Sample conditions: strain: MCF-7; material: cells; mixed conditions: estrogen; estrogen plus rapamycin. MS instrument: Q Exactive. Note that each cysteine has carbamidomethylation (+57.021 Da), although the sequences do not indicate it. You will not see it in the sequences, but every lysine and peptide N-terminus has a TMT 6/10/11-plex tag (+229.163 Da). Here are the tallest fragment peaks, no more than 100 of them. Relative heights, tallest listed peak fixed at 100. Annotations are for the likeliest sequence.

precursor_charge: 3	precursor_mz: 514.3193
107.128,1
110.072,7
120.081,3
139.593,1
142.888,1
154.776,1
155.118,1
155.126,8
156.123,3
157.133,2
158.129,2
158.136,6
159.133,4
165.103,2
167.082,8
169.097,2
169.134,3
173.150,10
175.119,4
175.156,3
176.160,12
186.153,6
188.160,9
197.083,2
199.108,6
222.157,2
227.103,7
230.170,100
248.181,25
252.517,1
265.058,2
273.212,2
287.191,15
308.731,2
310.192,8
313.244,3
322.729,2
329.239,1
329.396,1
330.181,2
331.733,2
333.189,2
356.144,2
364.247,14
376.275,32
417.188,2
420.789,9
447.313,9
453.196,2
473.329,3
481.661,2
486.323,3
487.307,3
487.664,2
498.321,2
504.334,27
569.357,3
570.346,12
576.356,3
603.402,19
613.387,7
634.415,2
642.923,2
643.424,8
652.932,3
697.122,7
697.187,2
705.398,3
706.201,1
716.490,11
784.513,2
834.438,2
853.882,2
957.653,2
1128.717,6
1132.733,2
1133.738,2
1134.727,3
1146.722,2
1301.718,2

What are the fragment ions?
376.275 y1+ +K; 504.334 y2+ +Q; 603.402 y3+ +V; 716.490 y4+ +L; 287.191 b1+ +G; 322.729 b2++ +K; 486.323 y2-H2O+; 487.307 y2-NH3+; 364.247 b3-H3PO4++; 420.789 b4-H3PO4++; 481.661 p-H3PO4+++; 230.170 cleaved tag

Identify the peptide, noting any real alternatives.
1. GKT(ph)LVQK (99%)

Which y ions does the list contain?
y1, y2, y3 and y4.

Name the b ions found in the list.
b1 and b2.

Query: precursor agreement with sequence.
theoretical_mz=514.3192; error=+0.2 ppm.

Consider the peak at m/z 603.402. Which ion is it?
The ion y3+ accounts for m/z 603.402: the last 3 residues (VQK), charge 1+.